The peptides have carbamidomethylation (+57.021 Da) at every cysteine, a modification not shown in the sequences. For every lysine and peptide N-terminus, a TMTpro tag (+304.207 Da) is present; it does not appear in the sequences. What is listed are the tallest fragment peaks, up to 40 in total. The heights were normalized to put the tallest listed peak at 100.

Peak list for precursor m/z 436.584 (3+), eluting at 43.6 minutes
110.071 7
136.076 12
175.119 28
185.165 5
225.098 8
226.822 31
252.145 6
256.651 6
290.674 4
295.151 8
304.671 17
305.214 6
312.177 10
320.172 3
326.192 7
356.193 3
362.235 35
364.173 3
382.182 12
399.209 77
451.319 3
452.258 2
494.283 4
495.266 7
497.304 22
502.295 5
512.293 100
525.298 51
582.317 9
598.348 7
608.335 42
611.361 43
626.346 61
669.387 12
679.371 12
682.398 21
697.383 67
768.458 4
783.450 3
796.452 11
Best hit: GYTAVISHR
ID confidence: 99%
Alternative assignments: none in contention
PTMs: only the fixed ones
Theoretical neutral mass: 1306.7318 Da
Matched intensity: 87%
Bonds covered: 8 of 8
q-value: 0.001
Precursor neutral mass: 1306.730 Da
Specificity: one end was not made by the enzyme
Assignments: immonium H 110.071, immonium Y 136.076, y1 175.119, internal-SH 225.098, y4++ 256.651, y2-NH3 295.151, cleaved tag 305.214, y2 312.177, b1 362.235, y3-NH3 382.182, y3 399.209, y4-H2O 494.283, y4-NH3 495.266, a2 497.304, y4 512.293, b2 525.298, a3 598.348, b3-H2O 608.335, y5 611.361, b3 626.346, a4 669.387, b4-H2O 679.371, y6 682.398, b4 697.383, a5 768.458, y7 783.450, b5 796.452

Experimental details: Enzyme: trypsin. Tandem mass spectra were obtained on Orbitrap Fusion Lumos.